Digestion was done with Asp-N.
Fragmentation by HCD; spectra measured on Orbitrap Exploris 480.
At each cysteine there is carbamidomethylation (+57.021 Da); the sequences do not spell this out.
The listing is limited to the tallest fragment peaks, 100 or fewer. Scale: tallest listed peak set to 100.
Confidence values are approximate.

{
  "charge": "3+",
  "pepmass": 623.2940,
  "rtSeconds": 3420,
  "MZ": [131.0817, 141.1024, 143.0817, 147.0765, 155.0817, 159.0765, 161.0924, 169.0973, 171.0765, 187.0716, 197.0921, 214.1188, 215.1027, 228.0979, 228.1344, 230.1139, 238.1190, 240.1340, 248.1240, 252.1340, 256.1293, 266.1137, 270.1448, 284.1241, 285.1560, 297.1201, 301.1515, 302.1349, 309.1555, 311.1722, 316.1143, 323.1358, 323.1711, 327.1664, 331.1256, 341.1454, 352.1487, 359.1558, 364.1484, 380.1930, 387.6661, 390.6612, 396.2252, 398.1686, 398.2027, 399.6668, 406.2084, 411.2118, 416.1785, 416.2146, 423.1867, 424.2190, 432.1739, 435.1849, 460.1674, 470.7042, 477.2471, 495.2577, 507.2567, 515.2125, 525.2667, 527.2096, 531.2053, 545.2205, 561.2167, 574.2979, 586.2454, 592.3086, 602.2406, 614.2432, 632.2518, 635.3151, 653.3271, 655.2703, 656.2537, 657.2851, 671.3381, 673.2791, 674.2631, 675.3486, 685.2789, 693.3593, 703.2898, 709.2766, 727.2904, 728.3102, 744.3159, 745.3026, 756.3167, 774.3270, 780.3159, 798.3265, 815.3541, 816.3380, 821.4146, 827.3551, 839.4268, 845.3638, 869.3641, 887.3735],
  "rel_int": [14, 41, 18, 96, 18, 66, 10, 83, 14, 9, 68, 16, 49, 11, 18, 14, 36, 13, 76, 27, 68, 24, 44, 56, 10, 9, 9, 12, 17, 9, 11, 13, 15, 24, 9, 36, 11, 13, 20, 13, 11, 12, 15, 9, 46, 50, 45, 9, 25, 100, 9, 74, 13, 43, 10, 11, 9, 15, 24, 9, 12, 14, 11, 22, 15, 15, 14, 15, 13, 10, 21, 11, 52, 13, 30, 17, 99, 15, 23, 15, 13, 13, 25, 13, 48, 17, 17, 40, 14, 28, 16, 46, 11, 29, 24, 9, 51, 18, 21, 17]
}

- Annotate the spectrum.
  y2+ +GA at 147.0765 | y3+ +T at 248.1240 | y5+ +PA at 416.2146 | y8+ +PGT at 671.3381 | y10+ +PA at 839.4268 | b2+ +(+42.01)-AT at 215.1027 | b3+ +S at 302.1349 | b4+ +G at 359.1558 | b5+ +G at 416.1785 | b6+ +E at 545.2205 | b7+ +E at 674.2631 | b8+ +A at 745.3026 | b9+ +A at 816.3380 | b10+ +A at 887.3735 | y3-H2O+ at 230.1139 | y4-H2O+ at 301.1515 | y5-H2O+ at 398.2027 | y8-H2O+ at 653.3271 | y10-H2O+ at 821.4146 | b2-H2O+ at 197.0921 | b3-H2O+ at 284.1241 | b4-H2O+ at 341.1454 | b5-H2O+ at 398.1686 | b6-H2O+ at 527.2096 | b7-H2O+ at 656.2537 | b8-H2O+ at 727.2904 | b9-H2O+ at 798.3265 | b10-H2O+ at 869.3641 | GT-CO internal at 131.0817 | AP-CO internal at 141.1024 | AA internal at 143.0817 | PG internal at 155.0817 | GT internal at 159.0765 | AP internal at 169.0973 | GE internal at 187.0716 | AAA internal at 214.1188 | PGT-H2O internal at 238.1190 | AAP internal at 240.1340 | TPA-H2O internal at 252.1340 | PGT internal at 256.1293 | TPA internal at 270.1448 | AAAA internal at 285.1560 | AAAP internal at 311.1722 | GEE internal at 316.1143 | PAPG internal at 323.1711 | APGT internal at 327.1664 | SGGE internal at 331.1256 | PAPGT internal at 424.2190 | PGTPAT internal at 525.2667

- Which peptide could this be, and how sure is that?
  (+42.01)-ATSGGEEAAAAAPAPGTPATGA (0.99)

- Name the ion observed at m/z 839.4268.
  m/z 839.4268 corresponds to y10+, i.e. the last 10 residues (PAPGTPATGA), charge 1+.

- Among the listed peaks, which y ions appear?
  y2, y3, y5, y8 and y10.

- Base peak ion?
  m/z 416.2146 corresponds to y5+, i.e. the last 5 residues (PATGA), charge 1+.